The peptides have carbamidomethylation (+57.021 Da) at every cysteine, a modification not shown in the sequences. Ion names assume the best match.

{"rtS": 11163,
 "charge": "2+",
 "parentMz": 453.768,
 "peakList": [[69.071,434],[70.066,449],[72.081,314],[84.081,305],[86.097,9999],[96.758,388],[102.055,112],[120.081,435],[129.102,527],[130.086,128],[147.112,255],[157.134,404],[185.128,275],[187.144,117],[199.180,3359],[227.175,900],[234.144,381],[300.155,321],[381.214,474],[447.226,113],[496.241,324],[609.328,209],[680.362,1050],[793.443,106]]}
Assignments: 84.081 -> imm K-NH3 | 86.097 -> imm L/I | 120.081 -> imm F | 129.102 -> y1-H2O | 130.086 -> y1-NH3 | 147.112 -> y1 | 157.134 -> int(LA-CO) | 185.128 -> int(LA) | 199.180 -> a2 | 227.175 -> b2 | 234.144 -> y2 | 300.155 -> int(AID) | 381.214 -> y3 | 447.226 -> int(AIDF) | 496.241 -> y4 | 609.328 -> y5 | 680.362 -> y6 | 793.443 -> y7
Suggested sequence: ILAIDFSK [0.99]
Elemental formula: C43H71N9O12; Calculated monoisotopic mass: 905.5222 Da; Share of listed intensity explained: 92%; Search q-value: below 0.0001; From protein: Steroid dehydrogenase (TRIADDRAFT_56757, B3RWI1); Measured neutral mass: 905.521 Da; Order not shown by the fragments: none

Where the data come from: The sample was prepared from Trichoplax sp. H2. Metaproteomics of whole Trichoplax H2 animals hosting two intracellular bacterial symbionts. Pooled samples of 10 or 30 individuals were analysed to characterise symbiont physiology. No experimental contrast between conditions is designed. Sample conditions: material: whole animals. Proteins were digested with trypsin. Acquisition details: instrument Q Exactive, fragmentation HCD.